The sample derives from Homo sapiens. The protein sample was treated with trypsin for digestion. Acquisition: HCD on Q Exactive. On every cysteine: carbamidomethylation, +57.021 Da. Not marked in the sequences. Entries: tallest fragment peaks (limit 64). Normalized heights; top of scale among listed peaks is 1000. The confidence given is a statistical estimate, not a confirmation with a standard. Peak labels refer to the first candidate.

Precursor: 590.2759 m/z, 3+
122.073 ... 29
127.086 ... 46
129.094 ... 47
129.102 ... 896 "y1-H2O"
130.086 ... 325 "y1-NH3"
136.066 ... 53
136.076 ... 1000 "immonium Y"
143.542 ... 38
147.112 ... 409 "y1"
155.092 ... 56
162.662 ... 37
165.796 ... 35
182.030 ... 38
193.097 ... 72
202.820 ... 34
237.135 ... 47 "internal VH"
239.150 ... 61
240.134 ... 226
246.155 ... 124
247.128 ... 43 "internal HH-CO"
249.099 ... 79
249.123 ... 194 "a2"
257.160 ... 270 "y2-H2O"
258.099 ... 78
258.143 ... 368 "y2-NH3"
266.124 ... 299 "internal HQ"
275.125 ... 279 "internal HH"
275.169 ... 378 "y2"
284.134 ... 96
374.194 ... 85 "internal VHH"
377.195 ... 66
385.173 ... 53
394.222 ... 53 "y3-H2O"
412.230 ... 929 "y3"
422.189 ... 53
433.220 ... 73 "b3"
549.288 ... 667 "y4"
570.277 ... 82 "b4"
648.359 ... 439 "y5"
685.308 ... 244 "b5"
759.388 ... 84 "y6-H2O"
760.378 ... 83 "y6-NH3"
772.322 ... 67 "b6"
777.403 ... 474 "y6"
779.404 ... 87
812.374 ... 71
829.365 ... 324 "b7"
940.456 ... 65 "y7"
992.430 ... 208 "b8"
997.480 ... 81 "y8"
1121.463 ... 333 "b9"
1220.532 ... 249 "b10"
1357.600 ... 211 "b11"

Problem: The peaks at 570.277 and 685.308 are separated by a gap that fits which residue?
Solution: The peaks are 115.031 apart, matching aspartate (D) with residue mass 115.027.

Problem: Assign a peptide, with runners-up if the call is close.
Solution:
1. EFRHDSGYEVHHQK (almost certain)

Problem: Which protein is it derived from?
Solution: Amyloid-beta precursor protein (APP, P05067), residues 674 to 687.